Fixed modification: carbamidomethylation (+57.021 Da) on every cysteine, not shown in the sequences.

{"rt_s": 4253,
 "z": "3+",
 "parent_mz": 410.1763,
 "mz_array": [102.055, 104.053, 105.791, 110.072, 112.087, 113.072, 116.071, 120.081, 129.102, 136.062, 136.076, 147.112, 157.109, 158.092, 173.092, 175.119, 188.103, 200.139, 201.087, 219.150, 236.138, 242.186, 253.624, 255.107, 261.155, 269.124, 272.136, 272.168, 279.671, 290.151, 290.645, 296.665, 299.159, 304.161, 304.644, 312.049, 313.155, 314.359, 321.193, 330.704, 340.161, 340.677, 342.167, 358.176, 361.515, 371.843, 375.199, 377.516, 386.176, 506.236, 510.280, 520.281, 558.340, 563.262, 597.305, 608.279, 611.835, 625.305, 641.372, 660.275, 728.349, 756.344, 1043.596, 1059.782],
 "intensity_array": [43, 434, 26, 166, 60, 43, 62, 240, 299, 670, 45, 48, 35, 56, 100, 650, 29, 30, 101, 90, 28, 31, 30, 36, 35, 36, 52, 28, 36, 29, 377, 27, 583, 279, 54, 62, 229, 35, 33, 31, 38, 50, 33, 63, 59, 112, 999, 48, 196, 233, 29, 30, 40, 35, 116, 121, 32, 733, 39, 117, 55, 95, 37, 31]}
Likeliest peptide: DRNLS(ph)GMAER - 99%
Precursor mass error: +0.3 ppm
Explained intensity: 52%
Cleavages seen: 7 of 9
Protein: E3 ubiquitin-protein ligase makorin-2 (MKRN2, Q9H000)
Taxon: Homo sapiens
Neutral mass: 1227.507 Da
Order not shown by the fragments: D1-R2, L4-S5
Fragment annotation:
102.055 imm E
104.053 imm M
112.087 imm R-NH3
157.109 y1-H2O
158.092 y1-NH3
173.092 internal AE-CO
175.119 y1
188.103 y3(2+)
201.087 internal AE
253.624 y4(2+)
255.107 b2-NH3
272.136 b2
304.161 y2
313.155 b6-H3PO4(2+)
375.199 y3
377.516 precursor-H3PO4(3+)
386.176 b3
506.236 y4
563.262 y5
625.305 b6-H3PO4
756.344 b7-H3PO4

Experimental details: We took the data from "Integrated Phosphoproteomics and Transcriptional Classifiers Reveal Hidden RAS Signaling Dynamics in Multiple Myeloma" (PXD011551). The origin of the sample is Homo sapiens. Sample details: health: multiple myeloma; strain: AMO-1; extract: phosphopeptide enrichment (Fe3+-IMAC). The peptides come from proteins digested with trypsin. Instrument: Q Exactive Plus (fragmentation by HCD).